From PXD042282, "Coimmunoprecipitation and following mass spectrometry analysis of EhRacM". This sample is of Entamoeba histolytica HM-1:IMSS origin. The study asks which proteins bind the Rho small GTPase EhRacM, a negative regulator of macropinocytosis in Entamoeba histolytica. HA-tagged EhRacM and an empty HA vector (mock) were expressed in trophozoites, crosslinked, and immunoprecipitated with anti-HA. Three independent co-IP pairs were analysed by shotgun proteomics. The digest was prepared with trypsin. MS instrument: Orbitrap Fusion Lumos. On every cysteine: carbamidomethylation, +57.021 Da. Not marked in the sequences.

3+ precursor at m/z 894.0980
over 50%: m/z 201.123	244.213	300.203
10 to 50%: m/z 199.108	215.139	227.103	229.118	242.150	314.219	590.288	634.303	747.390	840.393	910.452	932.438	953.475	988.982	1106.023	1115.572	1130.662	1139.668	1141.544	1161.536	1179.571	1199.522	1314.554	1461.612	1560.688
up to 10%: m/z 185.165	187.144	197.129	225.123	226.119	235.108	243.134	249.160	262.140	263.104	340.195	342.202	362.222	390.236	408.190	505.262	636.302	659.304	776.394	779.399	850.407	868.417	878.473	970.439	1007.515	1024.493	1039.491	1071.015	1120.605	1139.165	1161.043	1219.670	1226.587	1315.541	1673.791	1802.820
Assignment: DIIQTGIHEIVFDCEYIEDKDK (firm)
Monoisotopic mass: 2679.2738 Da
Precursor mass error: -0.6 ppm
Share of listed intensity explained: 39%
Backbone bonds with an ion: 17 of 21
Neutral mass: 2679.272 Da
Stretches of unproven order: D1-I2, T5-I7, D21-K22
Ions assigned: 262.140 is y2, 390.236 is y3, 505.262 is y4, 634.303 is y5, 747.390 is y6, 910.452 is y7, 1039.491 is y8, 1199.522 is y9, 1314.554 is y10, 1461.612 is y11, 1560.688 is y12, 1673.791 is y13, 1802.820 is y14, 970.439 is y15 2+, 1106.023 is y18 2+, 1226.587 is y20 2+, 229.118 is b2, 342.202 is b3, 878.473 is b8, 1007.515 is b9, 1120.605 is b10, 1219.670 is b11, 1161.043 is y19-H2O 2+, 1161.536 is y19-NH3 2+, 201.123 is a2